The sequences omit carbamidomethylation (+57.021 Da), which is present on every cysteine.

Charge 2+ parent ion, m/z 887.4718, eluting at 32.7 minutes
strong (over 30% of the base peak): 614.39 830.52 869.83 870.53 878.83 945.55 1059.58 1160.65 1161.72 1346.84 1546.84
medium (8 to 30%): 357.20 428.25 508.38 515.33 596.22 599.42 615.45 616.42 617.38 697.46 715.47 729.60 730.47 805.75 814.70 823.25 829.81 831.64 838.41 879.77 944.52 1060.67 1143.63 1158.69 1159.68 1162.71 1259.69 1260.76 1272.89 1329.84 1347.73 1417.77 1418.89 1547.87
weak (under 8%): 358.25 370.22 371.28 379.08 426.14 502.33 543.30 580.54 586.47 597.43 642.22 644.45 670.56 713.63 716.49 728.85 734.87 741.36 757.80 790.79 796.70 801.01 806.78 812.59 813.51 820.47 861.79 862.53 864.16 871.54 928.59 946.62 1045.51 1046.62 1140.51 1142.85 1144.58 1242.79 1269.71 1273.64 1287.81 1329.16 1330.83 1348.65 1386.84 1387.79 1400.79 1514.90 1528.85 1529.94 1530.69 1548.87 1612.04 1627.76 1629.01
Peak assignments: y4 at 502.33 | y5 at 616.42 | y6 at 729.60 | y7 at 830.52 | y8 at 945.55 | y9 at 1059.58 | y10 at 1160.65 | y11 at 1259.69 | y12 at 1346.84 | y13 at 1417.77 | y14 at 1546.84 | b3 at 357.20 | b4 at 428.25 | b5 at 515.33 | b6 at 614.39 | b7 at 715.47 | b9 at 944.52 | b10 at 1045.51 | b11 at 1158.69 | b13 at 1386.84 | b14 at 1514.90 | b15 at 1627.76 | b15++ at 814.70 | y3-H2O at 370.22 | y3-NH3 at 371.28 | y5-NH3 at 599.42 | y7-NH3 at 813.51 | y8-NH3 at 928.59 | y10-NH3 at 1143.63 | y13-NH3 at 1400.79 | y14-H2O at 1528.85 | b7-H2O at 697.46 | a6 at 586.47 | p-H2O++ at 878.83 | b3 isotope at 358.25 | b6 isotope at 615.45 | y5 isotope at 617.38 | b7 isotope at 716.49 | y7 isotope at 831.64 | y8 isotope at 946.62 | y9 isotope at 1060.67 | y10-NH3 isotope at 1144.58 | b11 isotope at 1159.68 | y10 isotope at 1161.72 | y11 isotope at 1260.76 | y12 isotope at 1347.73 | b13 isotope at 1387.79 | y14-H2O isotope at 1529.94 | y14 isotope at 1547.87
Top hit: VKEASVTNDTLNNQIK
Estimated probability: 99%
Mods: none; Chemical formula: C74H128N22O28; Monoisotopic mass: 1772.9268 Da; Mass error: +1.2 ppm; Share of listed intensity explained: 68%; From protein: D-aminoacyl-tRNA deacylase (dtd, A6QHH5); Location: 8-23; Protein's organism: Staphylococcus aureus

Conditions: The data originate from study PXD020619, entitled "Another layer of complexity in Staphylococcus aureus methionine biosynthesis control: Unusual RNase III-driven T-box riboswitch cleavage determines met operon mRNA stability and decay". Sample: Staphylococcus aureus subsp. aureus str. Newman. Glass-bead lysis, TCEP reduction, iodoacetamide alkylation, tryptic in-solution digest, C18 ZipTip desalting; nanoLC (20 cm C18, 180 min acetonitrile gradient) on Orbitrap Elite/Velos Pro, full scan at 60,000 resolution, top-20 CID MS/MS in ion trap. Conditions of this sample: strain: Newman; material: cells; medium: chemically defined medium without methionine; treatment: methionine addition after methionine deprivation; dose: 10 mM methionine; time: 240 min after methionine addition; method: Orbitrap Elite, label-free. The peptides come from proteins digested with trypsin. Spectra were acquired by CID fragmentation. MS2 resolution: low (0.5 m/z tolerance).